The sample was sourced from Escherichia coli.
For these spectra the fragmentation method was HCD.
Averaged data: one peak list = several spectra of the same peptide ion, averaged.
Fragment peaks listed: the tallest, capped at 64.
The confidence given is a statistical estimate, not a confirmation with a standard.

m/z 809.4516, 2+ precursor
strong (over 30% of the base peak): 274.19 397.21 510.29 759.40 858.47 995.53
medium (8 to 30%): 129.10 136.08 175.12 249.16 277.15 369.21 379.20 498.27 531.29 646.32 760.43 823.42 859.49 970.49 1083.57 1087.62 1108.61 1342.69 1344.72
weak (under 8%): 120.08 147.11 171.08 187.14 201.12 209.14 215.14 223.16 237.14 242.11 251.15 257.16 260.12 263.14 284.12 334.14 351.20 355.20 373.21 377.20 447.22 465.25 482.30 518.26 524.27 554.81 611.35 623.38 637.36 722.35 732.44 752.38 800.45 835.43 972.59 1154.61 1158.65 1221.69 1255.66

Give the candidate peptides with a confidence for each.
Q(pyro)ATLLLHVIDAADVR (prob. 99%)

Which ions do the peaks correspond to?
175.12 [y1]; 187.14 [TL-28 internal]; 209.14 [HV-28 internal]; 215.14 [TL internal]; 223.16 [LH-28 internal]; 237.14 [HV internal]; 251.15 [LH internal]; 257.16 [y2-17]; 274.19 [y2]; 284.12 [b3]; 369.21 [a4]; 379.20 [b4-18]; 397.21 [b4]; 465.25 [HVID internal]; 482.30 [a5]; 498.27 [y9^2+]; 510.29 [b5]; 531.29 [y5]; 554.81 [y10^2+]; 611.35 [y11^2+]; 623.38 [b6]; 646.32 [y6]; 732.44 [a7]; 759.40 [y7]; 760.43 [b7]; 800.45 [p-18^2+]; 858.47 [y8]; 972.59 [b9]; 995.53 [y9]; 1087.62 [b10]; 1108.61 [y10]; 1158.65 [b11]; 1221.69 [y11]; 1344.72 [b13]